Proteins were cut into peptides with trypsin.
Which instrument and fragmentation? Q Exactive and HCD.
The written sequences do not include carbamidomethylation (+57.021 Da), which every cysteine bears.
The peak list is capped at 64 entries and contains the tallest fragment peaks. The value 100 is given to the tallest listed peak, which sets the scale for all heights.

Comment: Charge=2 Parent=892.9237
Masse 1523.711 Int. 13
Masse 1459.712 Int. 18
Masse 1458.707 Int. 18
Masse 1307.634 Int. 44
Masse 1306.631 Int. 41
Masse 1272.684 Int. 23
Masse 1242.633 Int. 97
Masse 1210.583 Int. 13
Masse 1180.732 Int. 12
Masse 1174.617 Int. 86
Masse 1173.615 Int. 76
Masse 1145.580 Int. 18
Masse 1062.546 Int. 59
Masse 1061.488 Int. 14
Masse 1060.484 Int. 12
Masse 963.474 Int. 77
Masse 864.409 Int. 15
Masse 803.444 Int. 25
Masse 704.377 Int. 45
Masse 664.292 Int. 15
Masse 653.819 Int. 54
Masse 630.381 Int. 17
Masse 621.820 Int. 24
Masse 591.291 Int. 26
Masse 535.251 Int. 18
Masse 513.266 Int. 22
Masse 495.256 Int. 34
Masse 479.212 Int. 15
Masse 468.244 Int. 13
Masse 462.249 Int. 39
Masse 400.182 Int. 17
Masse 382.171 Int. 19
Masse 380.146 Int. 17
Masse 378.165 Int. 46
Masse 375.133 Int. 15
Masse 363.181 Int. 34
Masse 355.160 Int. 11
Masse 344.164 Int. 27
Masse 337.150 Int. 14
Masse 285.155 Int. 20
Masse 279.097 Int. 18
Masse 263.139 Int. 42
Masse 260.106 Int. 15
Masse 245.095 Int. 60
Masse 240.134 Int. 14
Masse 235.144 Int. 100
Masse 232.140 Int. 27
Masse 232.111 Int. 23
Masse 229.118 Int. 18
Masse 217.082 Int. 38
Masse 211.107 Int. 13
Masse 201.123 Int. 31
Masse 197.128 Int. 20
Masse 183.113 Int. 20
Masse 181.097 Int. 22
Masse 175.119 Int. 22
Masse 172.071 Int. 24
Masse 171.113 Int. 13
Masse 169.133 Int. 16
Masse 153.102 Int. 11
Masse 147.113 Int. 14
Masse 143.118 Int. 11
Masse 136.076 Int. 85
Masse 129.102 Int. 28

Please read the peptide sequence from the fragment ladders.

The precursor appears at m/z 892.9237 with charge 2+; its neutral mass is 1783.833 Da.

Take water plus a proton (19.018) as the start and read the y series from the C-terminus:
y1 175.119: +156.101 = R
y2 232.140: +57.021 = G
y3 363.181: +131.041 = M
y4 462.249: +99.068 = V
y5 591.291: +129.042 = E
y6 704.377: +113.086 = L/I
y7 803.444: +99.067 = V
y8 963.474: +160.030 = C(+57.02)
y9 1062.546: +99.072 = V
y11 1306.631: +244.085 = a gap (could be D + E, or M(+15.99) + P, in either order)
From the final y ion to the full peptide (MH+): 478.21 = an unresolved gap

The b ions, taken from the N-terminus, build up from a proton (1.007):
b2 263.139: +262.132 = a gap (could be V + Y, in either order)
b3 378.165: +115.026 = D
b4 479.212: +101.047 = T

These steps get as far as {262.132}DT{244.085}VCVLEVMGR, leaving the gaps open. Read L as L or I.

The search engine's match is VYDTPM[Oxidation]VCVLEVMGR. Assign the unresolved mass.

Gap 262.132 -> VY (262.132)
Gap 244.085 -> PM[Oxidation] (244.088)
The whole peptide comes to 1783.831 Da, against 1783.833 measured.

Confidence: 99%
Peak labels: 175.119 y1, 232.140 y2, 363.181 y3, 462.249 y4, 591.291 y5, 704.377 y6, 803.444 y7, 963.474 y8, 1062.546 y9, 1306.631 y11, 653.819 y11(2+), 263.139 b2, 378.165 b3, 479.212 b4, 1145.580 y10-CH4SO, 1242.633 y11-CH4SO, 621.820 y11-CH4SO(2+), 1458.707 y13-CH4SO, 235.144 a2, 344.164 internal-PM[Oxidation]V, 380.146 internal-YDT, 136.076 imm(Y), 1307.634 y11 13C, 1459.712 y13-CH4SO 13C